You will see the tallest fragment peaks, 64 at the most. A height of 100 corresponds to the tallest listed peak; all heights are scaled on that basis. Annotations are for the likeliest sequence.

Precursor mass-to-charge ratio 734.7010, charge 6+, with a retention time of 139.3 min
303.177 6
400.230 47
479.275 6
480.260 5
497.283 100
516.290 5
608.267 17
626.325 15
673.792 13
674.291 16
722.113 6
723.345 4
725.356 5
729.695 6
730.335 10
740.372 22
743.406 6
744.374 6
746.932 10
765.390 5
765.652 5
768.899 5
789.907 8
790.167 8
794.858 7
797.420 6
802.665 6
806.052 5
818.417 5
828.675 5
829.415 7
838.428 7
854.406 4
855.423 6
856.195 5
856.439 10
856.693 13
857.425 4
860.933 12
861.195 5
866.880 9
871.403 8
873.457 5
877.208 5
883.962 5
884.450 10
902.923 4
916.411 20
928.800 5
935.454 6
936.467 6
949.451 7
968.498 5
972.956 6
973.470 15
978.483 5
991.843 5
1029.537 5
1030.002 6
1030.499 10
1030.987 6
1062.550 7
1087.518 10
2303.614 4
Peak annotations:
303.177	y(3)
400.230	y(4)
497.283	y(5)
626.325	y(6)
740.372	y(7)
871.403	y(8)
949.451	b(8)
608.267	b(10)++
673.792	b(11)++
730.335	b(12)++
794.858	b(13)++
866.880	b(15)++
916.411	b(16)++
972.956	b(17)++
829.415	b(22)+++
480.260	y(5)-NH3
723.345	y(7)-NH3
856.439	y(16)-H2O++
674.291	b(11)++ 13C
First choice: TREGNDLYHEMIESGVINLKDATSKVALVYGQMNEPPGAR
Chance of being right: 0.90
Competing matches: none
PTMs: none | Formula: C189H304N54O63S2 | Theoretical neutral mass: 4402.1686 Da | Error: -1.4 ppm | Explained intensity: 54% | Bond coverage: 15 of 39 | Order not shown by the fragments: T1-Y8, H9-E10, S14-G15, N18-A22, T23-Q32, G38-R40

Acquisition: Species listed for the study: Homo sapiens and Mus musculus. Peptides were produced with trypsin as the protease. The instrument in this experiment was Q Exactive.